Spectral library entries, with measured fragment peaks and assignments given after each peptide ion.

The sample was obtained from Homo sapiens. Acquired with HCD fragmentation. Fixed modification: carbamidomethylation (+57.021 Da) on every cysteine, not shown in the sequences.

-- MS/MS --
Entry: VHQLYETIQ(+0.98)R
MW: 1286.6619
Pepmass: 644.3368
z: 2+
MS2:
m=101.0715;h=0.05 imm. Q
m=102.0556;h=0.02 imm. E
m=110.0719;h=0.69 imm. H
m=120.0812;h=0.10
m=129.1028;h=0.24
m=130.0866;h=0.05
m=133.0432;h=0.02
m=136.0762;h=0.19 imm. Y
m=143.1183;h=0.02
m=147.1133;h=0.11
m=155.0934;h=0.04
m=158.0930;h=0.02 y1-NH3+
m=164.1185;h=0.06
m=166.0616;h=0.51
m=167.0932;h=0.06
m=173.1291;h=0.14
m=175.1194;h=0.21 y1+
m=201.1244;h=0.11
m=209.1401;h=0.25 a2+
m=220.1084;h=0.31
m=234.1454;h=0.06
m=237.1351;h=1.00 b2+
m=242.1506;h=0.02 internal-QL
m=249.0981;h=0.05
m=251.1514;h=0.02
m=266.0984;h=0.02
m=266.1252;h=0.38 internal-HQ
m=267.1060;h=0.02
m=347.1816;h=0.05 b3-H2O+
m=365.1935;h=0.41 b3+
m=366.1905;h=0.07
m=464.2620;h=0.07
m=478.2762;h=0.05 b4+
m=518.2966;h=0.08 y4+
m=566.2594;h=0.02
m=577.2895;h=0.09
m=594.8051;h=0.39 y9++
m=608.7897;h=0.02
m=609.3006;h=0.05
m=623.3360;h=0.05 b5-H2O+
m=626.8162;h=0.06
m=629.3345;h=0.05
m=635.3298;h=0.02 prec-H2O++
m=635.8308;h=0.08 prec-NH3++
m=636.3235;h=0.07
m=646.3680;h=0.89
m=647.3361;h=0.07 y5+
m=798.4102;h=0.04
m=809.4156;h=0.05
m=810.4037;h=0.26 y6+
m=816.8981;h=0.02
m=824.3555;h=0.11
m=866.4273;h=0.06
m=874.4329;h=0.02
m=922.5104;h=0.08
m=923.4827;h=0.34 y7+
m=925.4800;h=0.06
m=1022.4960;h=0.03
m=1023.4916;h=0.04
m=1033.5332;h=0.07 y8-H2O+
m=1034.5256;h=0.11 y8-NH3+
m=1036.5006;h=0.03
m=1051.5438;h=0.73 y8+
m=1054.5317;h=0.02
Reliability: 0.99